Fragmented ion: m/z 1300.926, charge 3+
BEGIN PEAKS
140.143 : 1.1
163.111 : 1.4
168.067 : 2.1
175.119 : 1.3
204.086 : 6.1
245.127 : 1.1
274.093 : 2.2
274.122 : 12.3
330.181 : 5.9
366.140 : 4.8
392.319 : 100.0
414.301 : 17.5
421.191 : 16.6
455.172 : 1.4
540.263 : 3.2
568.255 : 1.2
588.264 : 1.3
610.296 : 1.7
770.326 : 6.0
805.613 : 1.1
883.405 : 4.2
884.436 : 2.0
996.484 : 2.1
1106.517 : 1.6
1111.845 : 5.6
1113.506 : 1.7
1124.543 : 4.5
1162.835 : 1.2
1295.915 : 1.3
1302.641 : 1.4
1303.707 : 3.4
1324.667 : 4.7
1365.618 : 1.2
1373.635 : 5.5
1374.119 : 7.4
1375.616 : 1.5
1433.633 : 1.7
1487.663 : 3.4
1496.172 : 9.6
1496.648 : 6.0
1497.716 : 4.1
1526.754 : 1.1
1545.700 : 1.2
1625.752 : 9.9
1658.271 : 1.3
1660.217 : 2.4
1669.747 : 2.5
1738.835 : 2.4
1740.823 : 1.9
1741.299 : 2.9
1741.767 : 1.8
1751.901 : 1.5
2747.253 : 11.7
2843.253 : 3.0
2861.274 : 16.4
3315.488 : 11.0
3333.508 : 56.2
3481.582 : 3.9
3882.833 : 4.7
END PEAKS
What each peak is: 175.119 y1; 610.296 y5; 770.326 y6; 883.405 y7; 996.484 y8; 1124.543 y9; 1324.667 y11; 1625.752 y14; 1738.835 y15; 1373.635 y25²⁺; 2861.274 y26; 3333.508 y30; 1740.823 y31²⁺; 274.122 b2; 421.191 b3; 568.255 b4; 2843.253 y26-H2O; 3315.488 y30-H2O; 1658.271 y30-H2O²⁺; 540.263 a4; 245.127 int FP; 455.172 int C(+57.02)FF; 588.264 int PFVEN(+0.98)
Best hit: LC(+57.02)FFPFVEN(+0.98)GHSESSGQTHLEGDTVQIIC(+57.02)NTGYR
Reliability: 80%
Alternative assignments: LC(+57.02)FFPFVENGHSESSGQ(+0.98)THLEGDTVQIIC(+57.02)NTGYR [5%]
Too few site-determining ions to place the modification firmly.
Neutral mass: 3899.756 Da

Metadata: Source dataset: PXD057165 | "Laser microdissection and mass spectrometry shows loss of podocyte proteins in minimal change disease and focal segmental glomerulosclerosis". Species sampled: Homo sapiens. The proteins were cleaved with trypsin. These spectra were measured on Q Exactive.